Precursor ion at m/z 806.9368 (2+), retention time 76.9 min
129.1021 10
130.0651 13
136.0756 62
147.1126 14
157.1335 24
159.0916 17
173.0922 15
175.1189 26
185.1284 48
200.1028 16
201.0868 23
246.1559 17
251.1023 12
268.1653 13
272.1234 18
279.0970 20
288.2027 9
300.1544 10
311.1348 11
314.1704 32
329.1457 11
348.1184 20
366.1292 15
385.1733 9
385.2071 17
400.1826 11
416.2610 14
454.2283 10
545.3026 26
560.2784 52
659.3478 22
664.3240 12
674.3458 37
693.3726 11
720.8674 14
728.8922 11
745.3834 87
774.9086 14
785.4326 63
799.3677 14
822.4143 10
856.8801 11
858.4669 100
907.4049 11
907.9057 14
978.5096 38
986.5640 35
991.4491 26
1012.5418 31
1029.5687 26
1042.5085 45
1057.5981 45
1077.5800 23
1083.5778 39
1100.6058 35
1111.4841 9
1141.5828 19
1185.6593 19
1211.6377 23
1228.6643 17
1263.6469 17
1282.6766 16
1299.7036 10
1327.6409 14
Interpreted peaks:
175.1189  y1
288.2027  y2
416.2610  y3
545.3026  y4
674.3458  y5
745.3834  y6
858.4669  y7
1029.5687  y8
1100.6058  y9
1228.6643  y10
1299.7036  y11
185.1284  b2
314.1704  b3
385.2071  b4
1012.5418  y8-NH3
1083.5778  y9-NH3
1211.6377  y10-NH3
1282.6766  y11-NH3
157.1335  a2
173.0922  AE-CO internal
200.1028  AQ internal
201.0868  AE internal
272.1234  AEA internal
311.1348  EAQ-H2O internal
329.1457  EAQ internal
400.1826  AEAQ internal
Match: IAEAQAK[Carbamyl]LAEEQLR
Assignment confidence: good
PTMs: carbamylation on K7; Elemental formula: C68H117N21O24; Error: +0.6 ppm; Share of listed intensity explained: 48%; Cleavages seen: 12 of 13; From protein: Arginine and glutamate-rich protein 1 (ARGLU1, Q9NWB6); Position in protein: 212-225; Observed mass: 1611.859 Da; Order not shown by the fragments: I1-A2

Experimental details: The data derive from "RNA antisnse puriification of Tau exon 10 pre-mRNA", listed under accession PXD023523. This sample is of Homo sapiens origin. Sample details: strain: SH-SY5Y; material: cells; genotype: stably expressing Tau minigene; treatment: GAPDH mRNA probe pull-down (control); extract: RNA antisense purification after UV crosslinking. Proteolysis: trypsin. The fragmentation method was HCD, and the measurements were made on Q Exactive HF.